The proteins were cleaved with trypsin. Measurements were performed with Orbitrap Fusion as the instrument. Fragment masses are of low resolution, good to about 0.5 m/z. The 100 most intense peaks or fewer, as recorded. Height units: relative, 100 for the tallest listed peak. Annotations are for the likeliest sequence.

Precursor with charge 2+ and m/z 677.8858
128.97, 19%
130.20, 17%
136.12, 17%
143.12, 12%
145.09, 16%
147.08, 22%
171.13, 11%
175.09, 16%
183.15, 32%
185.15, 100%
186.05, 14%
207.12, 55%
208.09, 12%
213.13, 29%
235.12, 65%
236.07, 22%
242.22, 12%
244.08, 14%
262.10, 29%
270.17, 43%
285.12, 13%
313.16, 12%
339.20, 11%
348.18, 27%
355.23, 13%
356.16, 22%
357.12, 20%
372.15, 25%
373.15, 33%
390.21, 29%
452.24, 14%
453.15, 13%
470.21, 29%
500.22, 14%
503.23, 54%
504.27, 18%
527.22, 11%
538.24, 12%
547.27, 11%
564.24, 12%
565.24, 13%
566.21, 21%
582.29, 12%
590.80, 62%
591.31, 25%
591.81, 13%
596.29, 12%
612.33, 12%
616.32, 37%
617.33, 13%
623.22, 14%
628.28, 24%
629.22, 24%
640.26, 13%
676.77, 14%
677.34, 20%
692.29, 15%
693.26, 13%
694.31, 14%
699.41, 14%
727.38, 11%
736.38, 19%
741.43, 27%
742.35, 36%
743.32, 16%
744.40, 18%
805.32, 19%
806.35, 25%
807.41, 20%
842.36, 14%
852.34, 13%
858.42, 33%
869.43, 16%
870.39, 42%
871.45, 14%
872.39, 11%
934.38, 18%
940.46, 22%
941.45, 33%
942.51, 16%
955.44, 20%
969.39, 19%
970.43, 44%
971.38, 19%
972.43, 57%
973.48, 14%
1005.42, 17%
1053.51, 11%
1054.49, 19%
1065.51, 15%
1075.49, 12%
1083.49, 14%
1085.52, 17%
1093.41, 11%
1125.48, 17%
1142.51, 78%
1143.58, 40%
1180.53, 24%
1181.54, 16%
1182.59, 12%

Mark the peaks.
147.08  y1
185.15  a2
213.13  b2
242.22  a3
244.08  y2-H2O
262.10  y2
270.17  b3
355.23  a4
372.15  y3-H2O
373.15  y6++ or y3-NH3
390.21  y3
503.23  y4
504.27  y4 isotope
616.32  y5
617.33  y5 isotope
727.38  y6-NH3
744.40  y6
858.42  y7
955.44  y8-NH3
972.43  y8
973.48  y8 isotope
1085.52  y9
1142.51  y10
1143.58  y10 isotope

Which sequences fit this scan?
IVGLNNQLLQDK - high, 99%